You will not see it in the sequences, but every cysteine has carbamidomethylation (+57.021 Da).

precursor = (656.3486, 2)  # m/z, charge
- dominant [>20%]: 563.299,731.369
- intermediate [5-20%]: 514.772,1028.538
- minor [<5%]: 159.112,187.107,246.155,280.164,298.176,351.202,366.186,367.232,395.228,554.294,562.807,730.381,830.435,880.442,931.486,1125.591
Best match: SVPPTVPASTQ(+0.98)AR (0.90)
Calculated monoisotopic mass: 1310.6830 Da | Precursor error: -0.3 ppm | Explained intensity: 94% | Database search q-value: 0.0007 | Source protein: Putative lipoprotein YerB (yerB, A0A0D8FX20) | Order taken from the database: S1-V2, P7-Q11, A12-R13
What each peak is: a2 159.112; b2 187.107; y2 246.155; internal PTV-18 280.164; internal PTV 298.176; y7(2+) 366.186; internal VPPT 395.228; y10(2+) 514.772; y11-18(2+) 554.294; y11(2+) 563.299; y7 731.369; y8 830.435; y9 931.486; y10 1028.538; y11 1125.591

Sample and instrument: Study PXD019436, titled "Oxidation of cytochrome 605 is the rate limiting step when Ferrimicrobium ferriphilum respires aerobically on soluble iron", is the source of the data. Sampled organism(s): Ferrimicrobium acidiphilum DSM 19497. Recorded for this sample: strain: DSM 19497; material: cells. The peptides result from digestion with trypsin. The peptide ions were fragmented by HCD; the mass spectrometer was Orbitrap Fusion.